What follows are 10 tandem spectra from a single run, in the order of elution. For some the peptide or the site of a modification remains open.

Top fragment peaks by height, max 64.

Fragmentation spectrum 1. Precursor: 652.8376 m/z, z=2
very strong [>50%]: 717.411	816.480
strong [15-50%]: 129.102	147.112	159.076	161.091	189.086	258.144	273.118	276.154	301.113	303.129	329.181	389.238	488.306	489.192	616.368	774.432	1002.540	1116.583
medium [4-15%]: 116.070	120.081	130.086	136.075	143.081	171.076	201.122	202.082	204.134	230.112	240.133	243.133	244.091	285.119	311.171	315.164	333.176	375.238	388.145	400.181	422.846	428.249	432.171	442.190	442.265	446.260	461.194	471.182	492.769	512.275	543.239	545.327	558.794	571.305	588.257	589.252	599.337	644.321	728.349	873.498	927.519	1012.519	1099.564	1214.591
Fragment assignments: 147.112 = y1 +K; 276.154 = y2 +E; 389.238 = y3 +I; 488.306 = y4 +V; 616.368 = y5 +Q; 717.411 = y6 +T; 816.480 = y7 +V; 1002.540 = y8 +E[Carbamidomethyl]; 1116.583 = y9 +N; 558.794 = y9^2; 189.086 = b2 +TS; 303.129 = b3 +N; 489.192 = b4 +E[Carbamidomethyl]; 588.257 = b5 +V; 129.102 = y1-H2O; 130.086 = y1-NH3; 258.144 = y2-H2O; 599.337 = y5-NH3; 492.769 = y8-H2O^2; 1099.564 = y9-NH3; 171.076 = b2-H2O; 285.119 = b3-H2O; 471.182 = b4-H2O; 161.091 = a2; 461.194 = a4; 644.321 = precursor-NH3^2; 201.122 = VT internal; 202.082 = SN internal; 230.112 = TQ internal; 243.133 = IE internal; 273.118 = NE[Carbamidomethyl]-CO internal; 301.113 = NE[Carbamidomethyl] internal; 311.171 = VTQ-H2O internal; 329.181 = VTQ internal; 388.145 = SNE[Carbamidomethyl] internal; 400.181 = NE[Carbamidomethyl]V internal; 428.249 = VTQV internal; 442.265 = TQVI internal
Top hit: TSNE[Carbamidomethyl]VTQVIEK (favoured)

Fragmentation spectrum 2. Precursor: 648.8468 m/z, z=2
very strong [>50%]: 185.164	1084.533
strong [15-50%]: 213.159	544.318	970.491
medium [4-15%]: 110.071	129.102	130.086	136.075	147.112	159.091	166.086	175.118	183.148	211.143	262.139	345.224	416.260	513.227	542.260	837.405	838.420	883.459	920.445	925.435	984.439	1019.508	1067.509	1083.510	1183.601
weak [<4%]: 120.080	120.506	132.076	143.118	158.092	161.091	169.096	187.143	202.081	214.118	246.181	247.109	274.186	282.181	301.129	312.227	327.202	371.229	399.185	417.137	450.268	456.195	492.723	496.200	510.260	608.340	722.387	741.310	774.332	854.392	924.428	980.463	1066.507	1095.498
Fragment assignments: 175.118 = y1 +R; 274.186 = y2 +V; 345.224 = y3 +A; 416.260 = y4 +A; 544.318 = y5 +Q; 883.459 = y8 +D[Dehydrated]EI; 970.491 = y9 +S; 1084.533 = y10 +N; 1183.601 = y11 +V; 213.159 = b2 +LV; 327.202 = b3 +N; 158.092 = y1-NH3; 1067.509 = y10-NH3; 185.164 = a2; 202.081 = NS internal; 214.118 = VN internal
Top hit: LVNSD[Dehydrated]EIQAAVR (uncertain) / LVNSDE[Dehydrated]IQAAVR (outside chance)
These differ only in where the modification sits.

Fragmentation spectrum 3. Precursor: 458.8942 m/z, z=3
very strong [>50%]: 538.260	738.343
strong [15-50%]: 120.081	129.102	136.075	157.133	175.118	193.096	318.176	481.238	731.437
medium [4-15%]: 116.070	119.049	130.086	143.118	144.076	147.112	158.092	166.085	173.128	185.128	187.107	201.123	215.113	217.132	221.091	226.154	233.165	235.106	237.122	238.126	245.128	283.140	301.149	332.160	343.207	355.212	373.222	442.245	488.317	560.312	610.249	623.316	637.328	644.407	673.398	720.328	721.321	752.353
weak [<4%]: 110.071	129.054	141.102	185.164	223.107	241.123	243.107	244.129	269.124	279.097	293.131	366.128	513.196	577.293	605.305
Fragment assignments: 175.118 = y1 +R; 318.176 = y2 +E[Methyl]; 481.238 = y3 +Y; 241.123 = y3^2; 538.260 = y4 +G; 637.328 = y5 +V; 752.353 = y6 +D; 226.154 = b2 +KP; 373.222 = b3 +F; 623.316 = b5 +SY; 738.343 = b6 +D; 158.092 = y1-NH3; 301.149 = y2-NH3; 355.212 = b3-H2O; 442.245 = b4-H2O; 605.305 = b5-H2O; 720.328 = b6-H2O; 721.321 = b6-NH3; 193.096 = GY-CO internal; 217.132 = PF-CO internal; 221.091 = GY internal; 235.106 = FS internal; 245.128 = PF internal; 279.097 = YD internal; 332.160 = PFS internal; 366.128 = SYD internal; 513.196 = FSYD internal; 610.249 = PFSYD internal; 120.081 = immonium F; 136.075 = immonium Y
Top hit: KPFSYDVGYE[Methyl]R (probable)
Intensity explained: 64%

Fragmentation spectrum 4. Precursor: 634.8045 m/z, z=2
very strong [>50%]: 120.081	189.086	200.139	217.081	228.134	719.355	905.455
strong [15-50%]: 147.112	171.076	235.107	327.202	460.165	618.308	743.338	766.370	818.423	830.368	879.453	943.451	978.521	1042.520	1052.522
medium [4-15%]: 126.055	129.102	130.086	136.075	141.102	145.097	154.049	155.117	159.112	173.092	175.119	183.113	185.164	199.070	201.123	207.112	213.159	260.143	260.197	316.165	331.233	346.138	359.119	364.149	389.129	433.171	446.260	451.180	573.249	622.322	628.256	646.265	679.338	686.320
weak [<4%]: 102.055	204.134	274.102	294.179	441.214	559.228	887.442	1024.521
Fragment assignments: 147.112 = y1 +K; 260.197 = y2 +I; 331.233 = y3 +A; 446.260 = y4 +D; 618.308 = y5 +D[Carbamidomethyl]; 719.355 = y6 +T; 818.423 = y7 +V; 905.455 = y8 +S; 1052.522 = y9 +F; 217.081 = b2 +SE; 364.149 = b3 +F; 451.180 = b4 +S; 129.102 = y1-H2O; 130.086 = y1-NH3; 887.442 = y8-H2O; 199.070 = b2-H2O; 346.138 = b3-H2O; 433.171 = b4-H2O; 189.086 = a2; 183.113 = VT-H2O internal; 201.123 = VT internal; 207.112 = FS-CO internal; 235.107 = FS internal; 274.102 = TD[Carbamidomethyl] internal; 359.119 = D[Carbamidomethyl]DA internal; 389.129 = TD[Carbamidomethyl]D internal; 460.165 = TD[Carbamidomethyl]DA internal; 102.055 = immonium E; 120.081 = immonium F
Top hit: SEFSVTD[Carbamidomethyl]DAIK (favoured)

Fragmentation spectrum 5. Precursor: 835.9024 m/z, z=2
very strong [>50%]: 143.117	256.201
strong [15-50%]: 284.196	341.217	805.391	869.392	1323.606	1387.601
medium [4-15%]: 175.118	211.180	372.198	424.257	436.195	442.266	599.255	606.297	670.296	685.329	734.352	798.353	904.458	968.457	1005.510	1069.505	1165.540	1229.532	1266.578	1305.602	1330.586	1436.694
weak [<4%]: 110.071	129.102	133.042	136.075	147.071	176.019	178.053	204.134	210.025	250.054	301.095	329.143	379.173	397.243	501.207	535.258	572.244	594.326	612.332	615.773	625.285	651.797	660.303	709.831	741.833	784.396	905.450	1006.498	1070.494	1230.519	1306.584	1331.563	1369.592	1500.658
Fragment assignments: 175.118 = y1 +R; 379.173 = y3 +GM[Oxidation]; 436.195 = y4 +G; 599.255 = y5 +Y; 670.296 = y6 +A; 798.353 = y7 +Q; 869.392 = y8 +A; 968.457 = y9 +V; 1069.505 = y10 +T; 535.258 = y10^2; 1229.532 = y11 +C[Carbamidomethyl]; 1330.586 = y12 +T; 1387.601 = y13 +G; 284.196 = b2 +[Carbamidomethyl]-II; 341.217 = b3 +G; 442.266 = b4 +T; 372.198 = y4-CH4SO; 606.297 = y6-CH4SO; 734.352 = y7-CH4SO; 805.391 = y8-CH4SO; 904.458 = y9-CH4SO; 1005.510 = y10-CH4SO; 1165.540 = y11-CH4SO; 1266.578 = y12-CH4SO; 1323.606 = y13-CH4SO; 1369.592 = y13-H2O; 1436.694 = y14-CH4SO; 424.257 = b4-H2O; 685.329 = b6-H2O; 784.396 = b7-H2O; 143.117 = a1; 256.201 = a2; 133.042 = immonium C(cam); 136.075 = immonium Y
Top hit: [Carbamidomethyl]-IIGTC[Carbamidomethyl]TVAQAYGGM[Oxidation]R (favoured)

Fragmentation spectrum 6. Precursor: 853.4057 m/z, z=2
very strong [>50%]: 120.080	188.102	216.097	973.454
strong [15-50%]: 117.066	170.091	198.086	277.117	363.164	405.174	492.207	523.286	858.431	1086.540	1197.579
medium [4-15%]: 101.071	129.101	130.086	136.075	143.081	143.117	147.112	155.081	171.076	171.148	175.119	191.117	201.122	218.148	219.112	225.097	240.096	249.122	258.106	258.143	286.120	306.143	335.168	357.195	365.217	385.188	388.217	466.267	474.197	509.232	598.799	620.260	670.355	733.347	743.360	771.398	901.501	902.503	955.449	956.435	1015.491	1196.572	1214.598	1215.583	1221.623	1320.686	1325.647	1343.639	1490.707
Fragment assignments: 147.112 = y1 +K; 218.148 = y2 +A; 365.217 = y3 +F; 466.267 = y4 +T; 523.286 = y5 +G; 670.355 = y6 +F; 771.398 = y7 +T; 858.431 = y8 +S; 973.454 = y9 +D; 1086.540 = y10 +L; 1214.598 = y11 +Q; 1343.639 = y12 +E; 1490.707 = y13 +F; 216.097 = b2 +[Carbamidomethyl]-SA; 363.164 = b3 +F; 492.207 = b4 +E; 620.260 = b5 +Q; 733.347 = b6 +L; 129.101 = y1-H2O; 130.086 = y1-NH3; 201.122 = y2-NH3; 955.449 = y9-H2O; 956.435 = y9-NH3; 1197.579 = y11-NH3; 598.799 = y11-H2O^2; 198.086 = b2-H2O; 474.197 = b4-H2O; 117.066 = a1; 188.102 = a2; 335.168 = a3; 191.117 = AF-CO internal; 219.112 = AF internal; 240.096 = EQ-H2O internal; 249.122 = TF internal; 258.106 = EQ internal; 277.117 = FE internal; 306.143 = TFG internal; 405.174 = FEQ internal; 101.071 = immonium Q; 120.080 = immonium F
Top hit: [Carbamidomethyl]-SAFEQLDSTFGTFAK (favoured)

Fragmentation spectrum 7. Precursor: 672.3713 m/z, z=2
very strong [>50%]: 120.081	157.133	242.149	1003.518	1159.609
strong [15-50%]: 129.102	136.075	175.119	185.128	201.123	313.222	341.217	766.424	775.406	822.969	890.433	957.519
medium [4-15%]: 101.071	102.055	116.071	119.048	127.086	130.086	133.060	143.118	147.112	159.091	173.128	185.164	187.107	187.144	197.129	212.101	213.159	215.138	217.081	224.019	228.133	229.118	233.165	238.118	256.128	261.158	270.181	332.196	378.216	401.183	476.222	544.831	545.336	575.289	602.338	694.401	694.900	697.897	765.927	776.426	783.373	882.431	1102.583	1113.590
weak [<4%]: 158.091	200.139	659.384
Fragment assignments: 175.119 = y1 +R; 476.222 = y3 +WD; 575.289 = y4 +V; 775.406 = y6 +SL; 890.433 = y7 +S[Formyl]; 1003.518 = y8 +L; 1102.583 = y9 +V; 1159.609 = y10 +G; 185.128 = b2 +AI; 242.149 = b3 +G; 341.217 = b4 +V; 158.091 = y1-NH3; 157.133 = a2; 313.222 = a4; 173.128 = SL-CO internal; 185.164 = VL-CO internal; 201.123 = SL internal; 213.159 = VL internal; 229.118 = LS[Formyl] internal; 270.181 = IGV internal; 401.183 = VWD internal; 159.091 = immonium W
Top hit: AIGVLS[Formyl]SLVWDR (probable)
Intensity explained: 57%

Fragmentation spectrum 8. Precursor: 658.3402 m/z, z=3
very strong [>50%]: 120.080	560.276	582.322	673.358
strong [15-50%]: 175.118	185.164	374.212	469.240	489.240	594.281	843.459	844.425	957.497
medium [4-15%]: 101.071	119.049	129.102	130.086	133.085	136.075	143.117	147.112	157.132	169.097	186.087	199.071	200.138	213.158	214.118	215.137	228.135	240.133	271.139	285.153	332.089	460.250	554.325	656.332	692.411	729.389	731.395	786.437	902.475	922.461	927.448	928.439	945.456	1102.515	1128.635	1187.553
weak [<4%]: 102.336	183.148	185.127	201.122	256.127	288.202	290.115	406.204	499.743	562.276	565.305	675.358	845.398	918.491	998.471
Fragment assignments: 175.118 = y1 +R; 374.212 = y3 +AQ; 489.240 = y4 +D; 560.276 = y5 +A; 673.358 = y6 +I; 786.437 = y7 +L; 843.459 = y8 +G; 957.497 = y9 +N; 565.305 = y11^2 +TA; 469.240 = b4; 582.322 = b5 +L; 729.389 = b6 +F; 844.425 = b7 +D; 945.456 = b8 +T; 1187.553 = b11 +ANG; 656.332 = y6-NH3; 927.448 = b8-H2O; 928.439 = b8-NH3; 998.471 = b9-H2O; 214.118 = a2; 554.325 = a5; 157.132 = IA-CO internal; 185.127 = IA internal; 186.087 = AN internal; 200.138 = LN-CO internal; 228.135 = LN internal; 285.153 = NGL internal; 101.071 = immonium Q; 120.080 = immonium F
Top hit: [Carbamidomethyl]-SPLNLFDTANGLIADAQR (favoured)

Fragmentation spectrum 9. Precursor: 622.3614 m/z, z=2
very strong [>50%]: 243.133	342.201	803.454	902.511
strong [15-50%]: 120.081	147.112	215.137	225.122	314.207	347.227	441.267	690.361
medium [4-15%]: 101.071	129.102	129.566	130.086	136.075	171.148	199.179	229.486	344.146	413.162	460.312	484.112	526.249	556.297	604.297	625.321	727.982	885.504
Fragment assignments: 147.112 = y1 +K; 347.227 = y3 +SI; 460.312 = y4 +L; 690.361 = y6 +DD; 803.454 = y7 +L; 902.511 = y8 +V; 243.133 = b2 +[Formyl]-TL; 342.201 = b3 +V; 441.267 = b4 +V; 129.102 = y1-H2O; 130.086 = y1-NH3; 225.122 = b2-H2O; 215.137 = a2; 314.207 = a3; 344.146 = LDD internal
Top hit: [Formyl]-TLVVLDDLSIK (probable)
Intensity explained: 78%

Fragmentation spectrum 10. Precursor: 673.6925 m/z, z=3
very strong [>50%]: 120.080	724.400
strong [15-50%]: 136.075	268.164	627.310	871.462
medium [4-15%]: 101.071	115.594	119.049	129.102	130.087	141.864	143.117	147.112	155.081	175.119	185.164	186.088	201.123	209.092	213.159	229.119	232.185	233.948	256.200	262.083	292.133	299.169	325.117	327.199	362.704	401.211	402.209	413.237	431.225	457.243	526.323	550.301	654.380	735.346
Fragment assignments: 147.112 = y1 +K; 457.243 = y3 +YF; 724.400 = y6 +PGI; 362.704 = y6^2; 871.462 = y7 +F; 213.159 = b2 +IV; 327.199 = b3 +N; 735.346 = b6 +M[Oxidation]FN; 129.102 = y1-H2O; 130.087 = y1-NH3; 185.164 = a2; 155.081 = PG internal; 186.088 = GQ internal; 262.083 = NM[Oxidation] internal; 268.164 = PGI internal; 299.169 = LGQ internal; 431.225 = PGIY internal; 101.071 = immonium Q; 120.080 = immonium F; 136.075 = immonium Y
Top hit: IVNM[Oxidation]FNLGQLFPGIYFK at M+2 (probable)
Intensity explained: 68%

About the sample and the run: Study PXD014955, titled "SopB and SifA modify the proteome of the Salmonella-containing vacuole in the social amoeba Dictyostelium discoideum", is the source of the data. Species listed for the study: Dictyostelium discoideum and Salmonella enterica subsp. enterica serovar Typhimurium str. 14028S. Experimental condition: fraction: gel slice 6. Digest: trypsin. Fragmentation: HCD; instrument: Q Exactive.